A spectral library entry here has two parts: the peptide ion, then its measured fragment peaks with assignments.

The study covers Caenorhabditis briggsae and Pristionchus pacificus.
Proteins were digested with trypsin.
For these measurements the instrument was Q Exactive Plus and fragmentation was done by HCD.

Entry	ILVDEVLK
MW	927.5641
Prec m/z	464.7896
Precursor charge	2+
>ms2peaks
67.657: 48, 69.070: 19, 70.066: 37, 72.082: 118 V immonium, 78.046: 15, 84.081: 11 K-NH3 immonium, 86.097: 999 L/I immonium, 91.058: 10, 110.072: 15, 120.081: 21,
129.103: 22 y1-H2O, 130.086: 13 y1-NH3, 136.076: 17, 147.113: 30 y1, 157.134: 137, 175.119: 19, 185.129: 137, 185.164: 25 int LV-CO, 187.108: 13 int VD-CO, 199.181: 436 a2,
201.123: 38 int EV-CO, 213.160: 15 int LV, 215.103: 12 int VD, 227.175: 189 b2, 229.118: 14 int EV, 260.197: 48 y2, 284.197: 15, 344.145: 61 int VDE, 359.029: 14, 359.267: 23 y3,
361.027: 67, 431.087: 56, 443.214: 34 int VDEV, 444.293: 37, 447.117: 12, 457.231: 28 int LVDE, 467.743: 20, 488.307: 49 y4, 556.298: 17, 557.378: 32,
603.334: 68 y5, 644.410: 114, 702.404: 380 y6, 743.478: 89, 815.488: 170 y7
Conf.: almost certain

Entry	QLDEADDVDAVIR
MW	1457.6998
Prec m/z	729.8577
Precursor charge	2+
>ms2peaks
101.071: 122 a1, 102.056: 110 E immonium, 110.072: 41, 120.081: 167, 129.103: 123, 136.076: 140, 147.113: 100, 159.091: 41, 169.132: 52, 173.129: 47,
175.119: 160 y1, 183.150: 42, 185.165: 103 int VI-CO, 187.144: 55, 196.145: 44, 197.129: 240, 201.124: 47, 210.025: 54, 213.160: 46 int VI, 214.155: 440 a2,
217.082: 49 int DE-CO, 221.129: 66, 224.139: 50 b2-H2O, 225.123: 162 b2-NH3, 226.083: 39, 233.132: 54, 242.149: 143 b2, 243.109: 93, 245.077: 354 int DE, 249.124: 57,
268.165: 56, 272.172: 44, 288.203: 104 y2, 316.113: 132 int DEA, 339.168: 96 b3-H2O, 340.150: 167 b3-NH3, 357.176: 85 b3, 387.272: 60 y3, 436.265: 48, 441.200: 53,
458.310: 166 y4, 468.211: 70 b4-H2O, 469.194: 105 b4-NH3, 540.231: 61 b5-NH3, 573.336: 224 y5, 626.360: 58, 672.406: 144 y6, 674.879: 65, 675.402: 43, 708.330: 41,
712.343: 78, 720.852: 999 p-H2O²⁺, 781.421: 58, 787.432: 230 y7, 815.365: 46, 840.039: 39, 871.518: 60, 902.463: 376 y8, 973.494: 419 y9, 1017.464: 52,
1043.550: 61, 1102.528: 138 y10, 1217.566: 452 y11, 1330.637: 49 y12
Conf.: almost certain

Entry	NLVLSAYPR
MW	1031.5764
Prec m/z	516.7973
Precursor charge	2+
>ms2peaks
72.082: 592 V immonium, 84.081: 46, 86.097: 999 L/I immonium, 88.040: 97, 89.060: 69, 96.467: 35, 101.071: 40, 102.056: 45, 104.053: 32, 110.072: 51,
120.081: 123, 129.103: 78, 133.086: 109, 136.076: 48 Y immonium, 143.118: 180, 147.113: 78, 155.070: 33, 155.119: 41, 156.077: 62, 157.134: 41,
171.113: 194, 171.149: 58, 175.120: 71 y1, 177.111: 32, 183.113: 160 int LS-H2O, 185.165: 121 int LV-CO, 191.118: 48, 199.181: 85, 200.140: 669 a2, 201.124: 191 int LS,
213.160: 47 int LV, 226.154: 33, 227.175: 32, 228.134: 457 b2, 229.118: 204, 242.151: 58, 244.166: 260, 245.077: 36, 254.149: 32, 255.145: 60 y2-NH3,
272.171: 40 y2, 287.116: 43, 310.176: 36 b3-NH3, 327.203: 281 b3, 358.160: 93, 400.202: 34, 430.266: 39, 435.236: 34 y3, 499.273: 46, 506.279: 69,
508.242: 47, 561.305: 75, 593.305: 284 y5, 674.395: 84, 706.389: 592 y6, 785.429: 32, 803.436: 90, 804.429: 34, 805.458: 446 y7, 807.432: 60,
860.405: 44, 861.413: 47, 918.457: 108, 928.524: 37
Conf.: almost certain

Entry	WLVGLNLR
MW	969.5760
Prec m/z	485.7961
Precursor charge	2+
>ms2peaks
68.030: 37, 68.034: 122, 68.038: 38, 68.041: 42, 68.044: 31, 70.066: 65, 72.082: 102 V immonium, 74.599: 28, 74.603: 41, 84.081: 58,
85.011: 24, 86.097: 395 L/I immonium, 89.061: 31, 97.065: 43, 99.045: 56, 102.085: 35, 102.092: 999, 113.060: 24, 117.037: 31, 120.081: 513,
123.081: 42, 123.117: 58, 128.107: 43, 129.102: 59, 130.065: 130, 132.081: 74, 133.065: 39, 134.994: 54, 136.076: 25, 147.113: 39,
150.988: 23, 159.092: 346 W immonium, 162.091: 42, 170.060: 201, 173.129: 44, 175.119: 82 y1, 180.981: 39, 184.112: 23, 184.133: 81, 184.170: 212,
187.087: 63, 196.976: 44, 198.150: 41, 200.144: 117, 207.113: 75, 227.155: 58, 235.109: 45, 255.149: 305, 272.176: 811 a2, 283.145: 100,
300.171: 326 b2, 385.212: 23, 402.249: 41 y3, 477.282: 222 p-NH3²⁺, 515.333: 30 y4, 572.352: 463 y5, 588.317: 23, 623.308: 48, 671.304: 42, 671.420: 992 y6,
681.400: 26, 736.392: 56, 784.506: 248 y7, 823.416: 109
Conf.: almost certain